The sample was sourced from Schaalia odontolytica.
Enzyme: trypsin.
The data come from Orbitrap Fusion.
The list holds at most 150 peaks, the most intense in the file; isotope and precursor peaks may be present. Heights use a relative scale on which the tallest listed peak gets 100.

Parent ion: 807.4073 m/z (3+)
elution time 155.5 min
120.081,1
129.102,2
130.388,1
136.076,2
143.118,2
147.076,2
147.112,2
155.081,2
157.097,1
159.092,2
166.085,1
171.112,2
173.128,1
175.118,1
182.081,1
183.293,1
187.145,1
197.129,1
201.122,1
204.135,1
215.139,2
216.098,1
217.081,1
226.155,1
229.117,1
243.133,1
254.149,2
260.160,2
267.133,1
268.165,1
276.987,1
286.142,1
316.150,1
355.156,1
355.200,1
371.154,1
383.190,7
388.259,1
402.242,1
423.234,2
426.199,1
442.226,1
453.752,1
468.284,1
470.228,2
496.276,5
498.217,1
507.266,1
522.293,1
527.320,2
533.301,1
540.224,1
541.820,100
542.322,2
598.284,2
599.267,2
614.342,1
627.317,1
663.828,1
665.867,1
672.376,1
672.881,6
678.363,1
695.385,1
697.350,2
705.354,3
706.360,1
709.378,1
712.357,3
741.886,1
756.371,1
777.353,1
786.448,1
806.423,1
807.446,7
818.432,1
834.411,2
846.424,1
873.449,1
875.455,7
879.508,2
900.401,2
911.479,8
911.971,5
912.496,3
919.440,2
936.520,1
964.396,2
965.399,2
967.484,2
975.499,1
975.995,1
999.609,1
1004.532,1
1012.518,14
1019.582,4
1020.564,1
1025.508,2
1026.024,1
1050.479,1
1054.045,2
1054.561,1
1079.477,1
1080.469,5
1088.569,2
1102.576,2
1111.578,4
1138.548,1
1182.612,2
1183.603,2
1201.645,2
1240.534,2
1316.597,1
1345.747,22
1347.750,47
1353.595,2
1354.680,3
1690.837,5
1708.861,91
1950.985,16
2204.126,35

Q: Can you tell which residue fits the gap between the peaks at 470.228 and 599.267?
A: The gap equals 129.039 and corresponds to glutamate (E), which has a residue mass of 129.043.

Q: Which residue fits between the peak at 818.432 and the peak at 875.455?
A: The two peaks differ by 57.023; this matches glycine (G), residue mass 57.021.

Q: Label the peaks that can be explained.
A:
mz,ion
175.118,y(1)
705.354,y(6)
818.432,y(7)
875.455,y(8)
1012.518,y(9)
1111.578,y(10)
1182.612,y(11)
1354.680,y(13)
741.886,y(14)^2+
1708.861,y(16)
911.479,y(17)^2+
1950.985,y(18)
1054.045,y(20)^2+
2204.126,y(21)
1102.576,y(21)^2+
217.081,b(2)
371.154,b(4)
470.228,b(5)
599.267,b(6)
712.357,b(7)
1690.837,y(16)-18
846.424,y(16)-17^2+
967.484,y(18)-17^2+
286.142,a(3)
129.102,internal GV-28
143.118,internal AV-28
155.081,internal PG
157.097,internal GV
171.112,internal AV
187.145,internal IT-28
197.129,internal IT-18
201.122,internal VE-28
215.139,internal IT
229.117,internal VE
243.133,internal EI
254.149,internal PGV
383.190,internal PGVE
426.199,internal PEQA
496.276,internal PGVEI
598.284,internal PEQATA
706.360,y(6) iso1

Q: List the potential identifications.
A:
1. TDPGVEIPEQATAVHGITTEQAR | secure, 99%

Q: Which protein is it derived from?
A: DNA polymerase III subunit epsilon (FOC40_03340, A0A857A5K9), residues 54 to 76 (shared; other genes: 2).

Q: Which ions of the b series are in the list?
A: b2, b4, b5, b6 and b7.

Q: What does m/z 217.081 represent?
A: Identity of m/z 217.081: b(2) - the first 2 residues (TD), charge 1+.